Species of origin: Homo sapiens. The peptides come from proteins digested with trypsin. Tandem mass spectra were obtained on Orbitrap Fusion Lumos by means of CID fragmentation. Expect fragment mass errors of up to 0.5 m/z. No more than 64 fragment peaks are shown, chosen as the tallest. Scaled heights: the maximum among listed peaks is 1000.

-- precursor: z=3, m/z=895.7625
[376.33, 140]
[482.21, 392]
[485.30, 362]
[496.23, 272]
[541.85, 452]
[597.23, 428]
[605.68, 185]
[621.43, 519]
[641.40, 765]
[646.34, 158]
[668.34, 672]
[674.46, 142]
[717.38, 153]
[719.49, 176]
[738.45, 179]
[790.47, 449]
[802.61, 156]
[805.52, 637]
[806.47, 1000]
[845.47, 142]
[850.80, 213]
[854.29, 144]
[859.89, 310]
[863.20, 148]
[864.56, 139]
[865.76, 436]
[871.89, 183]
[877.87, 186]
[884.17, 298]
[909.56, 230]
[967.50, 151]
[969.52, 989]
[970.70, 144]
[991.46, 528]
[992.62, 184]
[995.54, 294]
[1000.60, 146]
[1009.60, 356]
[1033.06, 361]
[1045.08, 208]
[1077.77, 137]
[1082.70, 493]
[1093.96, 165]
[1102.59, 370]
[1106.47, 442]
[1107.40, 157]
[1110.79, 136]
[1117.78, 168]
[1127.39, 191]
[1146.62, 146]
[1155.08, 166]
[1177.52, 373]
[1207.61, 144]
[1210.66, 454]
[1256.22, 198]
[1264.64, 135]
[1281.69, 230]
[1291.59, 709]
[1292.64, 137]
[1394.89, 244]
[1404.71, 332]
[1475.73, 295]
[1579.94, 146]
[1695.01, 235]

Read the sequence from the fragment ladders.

The precursor is at m/z 895.7625, its charge is 3+, and its neutral mass is 2684.266 Da.

y series read C-terminus first; origin at water plus a proton (19.018):
y? 482.21: +463.19 = an unread stretch
y? 597.23: +115.02 = D
y? 668.34: +71.11 = A
y? 805.52: +137.18 = H
y? 991.46: +185.94 = W
y? 1106.47: +115.01 = D
y? 1177.52: +71.05 = A
y? 1291.59: +114.07 = N
y? 1404.71: +113.12 = L/I
y? 1475.73: +71.02 = A
Going from the last y ion to the whole peptide (MH+): 1209.54 = an unread stretch

b ladder, starting at 1.007 for a proton, read from the N-terminus:
b? 621.43: +620.42 = an unread stretch
b? 806.47: +185.04 = a gap (could be A + N, or G + Q, in either order)
b? 969.52: +163.05 = Y
b? 1082.70: +113.18 = L/I
b? 1210.66: +127.96 = Q
b? 1281.69: +71.03 = A
b? 1394.89: +113.20 = L/I
b? 1579.94: +185.05 = a gap (could be A + N, or G + Q, in either order)
b? 1695.01: +115.07 = D

Sequence with mass gaps: <620.42><185.04>YLQALNADWHAD<463.19>. Mass does not tell L from I, so L stands for either.

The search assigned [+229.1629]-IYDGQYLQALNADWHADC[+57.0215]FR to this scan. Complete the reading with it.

620.42 Da is [+229.1629]-IYD, whose residues add up to 620.337.
185.04 Da is GQ, whose residues add up to 185.080.
463.19 Da is C[+57.0215]FR, whose residues add up to 463.200.
Its calculated mass is 2684.264 Da, and the precursor gives 2684.266.

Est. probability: 0.99
Interpreted peaks: y3 (482.21), b6^2 (485.30), y7^2 (496.23), b7^2 (541.85), y4 (597.23), b3 (621.43), b9^2 (641.40), y10^2 (646.34), y5 (668.34), y12^2 (738.45), b12^2 (790.47), y13^2 (802.61), y6 (805.52), b5 (806.47), b6 (969.52), b6 iso1 (970.70), y7 (991.46), y7 iso1 (992.62), y16-H2O^2 (995.54), b15-H2O^2 (1000.60), b15^2 (1009.60), y17^2 (1033.06), b16^2 (1045.08), b7 (1082.70), b17^2 (1102.59), y8 (1106.47), y8 iso1 (1107.40), y9 (1177.52), b8 (1210.66), b19^2 (1256.22), b9-NH3 (1264.64), b9 (1281.69), y10 (1291.59), y10 iso1 (1292.64), b10 (1394.89), y11 (1404.71), y12 (1475.73), b12 (1579.94), b13 (1695.01)